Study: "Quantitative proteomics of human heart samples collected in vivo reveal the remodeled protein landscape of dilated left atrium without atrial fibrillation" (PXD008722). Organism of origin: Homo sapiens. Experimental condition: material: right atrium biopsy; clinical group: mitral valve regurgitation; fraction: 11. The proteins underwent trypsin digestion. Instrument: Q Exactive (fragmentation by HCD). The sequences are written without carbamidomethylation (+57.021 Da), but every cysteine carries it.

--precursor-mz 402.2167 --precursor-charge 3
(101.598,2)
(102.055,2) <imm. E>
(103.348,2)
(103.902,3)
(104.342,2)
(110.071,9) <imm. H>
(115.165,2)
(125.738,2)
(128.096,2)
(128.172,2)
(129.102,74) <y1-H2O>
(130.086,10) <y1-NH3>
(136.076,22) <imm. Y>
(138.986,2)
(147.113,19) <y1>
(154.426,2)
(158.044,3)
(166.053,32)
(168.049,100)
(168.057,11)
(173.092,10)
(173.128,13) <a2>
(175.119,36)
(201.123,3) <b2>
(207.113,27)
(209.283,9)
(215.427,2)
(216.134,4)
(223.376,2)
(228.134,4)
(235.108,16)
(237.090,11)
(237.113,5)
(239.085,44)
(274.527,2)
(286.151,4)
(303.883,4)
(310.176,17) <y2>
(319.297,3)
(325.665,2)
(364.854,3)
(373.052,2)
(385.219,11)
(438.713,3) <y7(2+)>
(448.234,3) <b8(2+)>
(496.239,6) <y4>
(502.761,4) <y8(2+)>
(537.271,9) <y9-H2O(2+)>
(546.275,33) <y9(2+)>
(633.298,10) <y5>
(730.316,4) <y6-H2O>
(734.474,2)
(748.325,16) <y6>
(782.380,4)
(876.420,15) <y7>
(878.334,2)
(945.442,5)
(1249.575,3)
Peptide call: LSKKDHGEYK
Chance of being right: 0.99
PTMs: none; Molecular formula: C53H85N15O17; Monoisotopic mass: 1203.6248 Da; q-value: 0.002; Taxon: Homo sapiens; Precursor neutral mass: 1203.628 Da; Order not shown by the fragments: G7-E8